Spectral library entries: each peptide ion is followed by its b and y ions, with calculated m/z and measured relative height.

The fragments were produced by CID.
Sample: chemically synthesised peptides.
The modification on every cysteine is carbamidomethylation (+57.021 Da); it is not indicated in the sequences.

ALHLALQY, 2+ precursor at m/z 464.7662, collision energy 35
182.081 480 y1
310.140 90 y2
322.187 20 b3
374.229 440 b7(2+)
423.224 40 y3
435.271 30 b4
506.309 90 b5
607.345 10 y5
619.393 230 b6
747.451 999 b7

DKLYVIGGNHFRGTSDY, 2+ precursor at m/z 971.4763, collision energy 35
357.213 40 b3
520.277 50 b4
542.209 10 y5
605.765 20 y11(2+)
619.345 140 b5
662.307 40 y12(2+)
698.310 100 y6
700.875 60 b12(2+)
711.842 20 y13(2+)
729.386 20 b13(2+)
732.429 180 b6
779.910 130 b14(2+)
789.451 80 b7
793.373 130 y14(2+)
823.426 330 b15(2+)
845.379 160 y7
846.472 50 b8
849.915 180 y15(2+)
880.939 999 b16(2+)
913.963 639 y16(2+)
960.515 30 b9
982.438 90 y8
1096.481 70 y9
1097.574 100 b10
1153.502 200 y10
1210.524 699 y11
1244.642 80 b11
1323.608 430 y12
1400.743 50 b12
1422.676 200 y13
1585.739 110 y14
1698.823 10 y15

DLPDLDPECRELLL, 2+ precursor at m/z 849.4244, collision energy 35
326.171 10 b3
441.198 140 b4
554.282 50 b5
643.414 20 y5
669.309 100 b6
670.793 90 b11(2+)
727.335 420 b12(2+)
735.369 360 y12(2+)
783.877 999 b13(2+)
791.911 30 y13(2+)
803.444 20 y6
1029.540 210 y8
1055.435 10 b9
1144.567 80 y9
1257.651 10 y10
1340.579 20 b11
1453.663 70 b12

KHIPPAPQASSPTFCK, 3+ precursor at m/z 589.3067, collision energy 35
266.161 40 b2
326.660 10 y5(2+)
371.224 20 b7(2+)
379.245 280 b3
435.253 60 b8(2+)
454.212 10 y3
470.772 140 b9(2+)
476.298 10 b4
514.288 80 b10(2+)
555.260 30 y4
557.804 220 b11(2+)
561.766 310 y10(2+)
573.351 20 b5
644.388 110 b6
645.811 60 y12(2+)
652.312 100 y5
656.854 10 b13(2+)
694.337 999 y13(2+)
730.388 30 b14(2+)
739.344 60 y6
741.441 10 b7
750.879 110 y14(2+)
810.404 50 b15(2+)
819.409 20 y15(2+)
826.376 80 y7
897.413 50 y8
1025.472 10 y9

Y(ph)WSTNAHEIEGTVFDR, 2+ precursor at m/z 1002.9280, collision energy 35
290.146 20 y2
430.116 190 b2
437.214 360 y3
468.743 30 y8(2+)
517.148 60 b3
533.264 20 y9(2+)
535.192 20 b8(2+)
536.283 260 y4
591.734 20 b9(2+)
601.794 30 y10(2+)
618.196 40 b4
637.330 190 y5
656.256 30 b10(2+)
694.352 999 y6
732.239 40 b5
735.290 90 b12(2+)
744.857 220 y13(2+)
784.825 30 b13(2+)
788.374 989 y14(2+)
803.276 210 b6
823.394 769 y7
858.359 70 b14(2+)
881.413 30 y15(2+)
915.872 50 b15(2+)
936.479 689 y8
940.335 579 b7
1065.521 450 y9
1069.377 360 b8
1182.462 290 b9
1202.580 589 y10
1273.617 240 y11
1311.504 290 b10
1368.526 70 b11
1387.660 140 y12
1469.573 10 b12
1488.708 40 y13
1568.642 30 b13
1575.740 30 y14
1715.710 20 b14
1830.737 30 b15